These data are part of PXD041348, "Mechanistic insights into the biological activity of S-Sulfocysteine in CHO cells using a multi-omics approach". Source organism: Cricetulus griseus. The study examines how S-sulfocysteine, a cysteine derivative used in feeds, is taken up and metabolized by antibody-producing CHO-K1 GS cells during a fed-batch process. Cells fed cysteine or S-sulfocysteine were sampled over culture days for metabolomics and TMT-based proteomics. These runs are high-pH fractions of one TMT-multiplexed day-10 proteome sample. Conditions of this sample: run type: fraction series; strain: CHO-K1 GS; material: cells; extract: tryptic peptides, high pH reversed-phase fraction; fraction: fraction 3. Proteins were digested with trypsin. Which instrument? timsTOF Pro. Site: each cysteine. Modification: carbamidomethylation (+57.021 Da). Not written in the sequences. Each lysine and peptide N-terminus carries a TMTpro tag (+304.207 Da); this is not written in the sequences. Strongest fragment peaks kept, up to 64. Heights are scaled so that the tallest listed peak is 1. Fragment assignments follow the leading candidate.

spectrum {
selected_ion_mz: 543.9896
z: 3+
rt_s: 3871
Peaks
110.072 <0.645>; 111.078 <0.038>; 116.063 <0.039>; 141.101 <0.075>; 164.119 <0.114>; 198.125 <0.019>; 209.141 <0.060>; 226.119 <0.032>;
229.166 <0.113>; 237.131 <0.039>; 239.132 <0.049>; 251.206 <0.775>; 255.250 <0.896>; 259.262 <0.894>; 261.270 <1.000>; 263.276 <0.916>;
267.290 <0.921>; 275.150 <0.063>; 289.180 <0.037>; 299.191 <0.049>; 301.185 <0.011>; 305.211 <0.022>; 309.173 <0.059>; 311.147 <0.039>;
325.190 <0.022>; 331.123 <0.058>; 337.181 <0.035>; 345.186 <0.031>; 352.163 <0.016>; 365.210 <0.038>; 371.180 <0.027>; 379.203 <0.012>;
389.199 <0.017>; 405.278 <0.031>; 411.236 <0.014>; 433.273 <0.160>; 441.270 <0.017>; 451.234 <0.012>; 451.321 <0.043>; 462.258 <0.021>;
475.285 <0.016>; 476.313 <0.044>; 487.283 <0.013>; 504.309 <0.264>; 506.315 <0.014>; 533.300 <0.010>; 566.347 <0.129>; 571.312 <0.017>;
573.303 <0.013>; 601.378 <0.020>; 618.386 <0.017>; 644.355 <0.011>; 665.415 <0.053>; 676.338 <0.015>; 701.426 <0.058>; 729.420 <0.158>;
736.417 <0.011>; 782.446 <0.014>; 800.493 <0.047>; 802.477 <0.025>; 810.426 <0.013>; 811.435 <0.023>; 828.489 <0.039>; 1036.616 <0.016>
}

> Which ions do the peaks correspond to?
110.07 H immonium; 405.28 a1; 433.27 b1; 451.32 y1; 476.31 a2; 487.28 b2-NH3; 504.31 b2; 566.35 y2; 665.42 y3; 701.43 a4; 729.42 b4; 800.49 a5; 802.48 y4; 828.49 b5

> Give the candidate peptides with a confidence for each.
QAPQVHVDK
Confidence: 99%
Other candidates: nothing close

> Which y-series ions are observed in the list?
y1, y2, y3 and y4.

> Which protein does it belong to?
Elongator complex protein 1 (Elp1, G3H9F5), residues 1147 to 1155.

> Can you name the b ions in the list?
b1, b2, b4 and b5.